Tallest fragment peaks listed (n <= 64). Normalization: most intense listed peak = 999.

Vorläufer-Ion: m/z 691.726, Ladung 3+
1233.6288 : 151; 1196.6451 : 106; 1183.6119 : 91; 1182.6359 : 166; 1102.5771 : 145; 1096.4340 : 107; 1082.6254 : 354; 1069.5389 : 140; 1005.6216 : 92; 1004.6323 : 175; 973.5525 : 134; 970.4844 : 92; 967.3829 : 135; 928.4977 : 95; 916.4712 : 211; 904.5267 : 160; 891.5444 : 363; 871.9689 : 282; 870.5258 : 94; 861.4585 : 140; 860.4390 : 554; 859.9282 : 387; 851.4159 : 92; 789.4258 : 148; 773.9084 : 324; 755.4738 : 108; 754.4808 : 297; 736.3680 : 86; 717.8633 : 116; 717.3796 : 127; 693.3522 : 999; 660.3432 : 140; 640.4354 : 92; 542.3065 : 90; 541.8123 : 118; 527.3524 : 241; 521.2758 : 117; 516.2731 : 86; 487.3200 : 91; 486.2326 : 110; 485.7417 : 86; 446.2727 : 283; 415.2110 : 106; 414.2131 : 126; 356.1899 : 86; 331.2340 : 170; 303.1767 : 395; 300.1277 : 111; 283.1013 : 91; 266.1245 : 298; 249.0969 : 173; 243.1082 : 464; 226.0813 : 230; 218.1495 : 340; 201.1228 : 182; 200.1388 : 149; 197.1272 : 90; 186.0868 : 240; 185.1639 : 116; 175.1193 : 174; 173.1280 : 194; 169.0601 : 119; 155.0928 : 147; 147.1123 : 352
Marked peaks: y1 +K (147.1123), y2 +A (218.1495), y3 +I (331.2340), y5 +PV (527.3524), y6 +L (640.4354), y7 +N (754.4808), y8 +H (891.5444), y8++ (446.2727), y9 +I (1004.6323), y16++ (904.5267), b2 +HQ (266.1245), b6 (736.3680), b8 +SF (970.4844), b8++ (485.7417), b9 +V (1069.5389), b10 +I (1182.6359), b11++ +H (660.3432), b12++ +N (717.3796), b13++ +L (773.9084), b15++ +PV (871.9689), b16++ +I (928.4977), y2-H2O (200.1388), y2-NH3 (201.1228), b2-NH3 (249.0969)
Leading candidate: HQKNEVSFVIHNLPVIAK 99%
Mods: none; Chemical formula: C95H153N27O25; Calculated monoisotopic mass: 2072.1531 Da; Matched intensity: 39%; Backbone bonds with an ion: 11 of 17; Protein: Selenide, water dikinase (A0A7M7TD90); Location: 312-329; Order taken from the database: H1-Q2, K3-V6, S7-F8, P14-V15

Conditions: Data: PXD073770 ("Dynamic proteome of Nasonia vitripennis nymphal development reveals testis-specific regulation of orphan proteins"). Sample: Nasonia vitripennis. The digest was prepared with trypsin. Spectrometer: Q Exactive HF.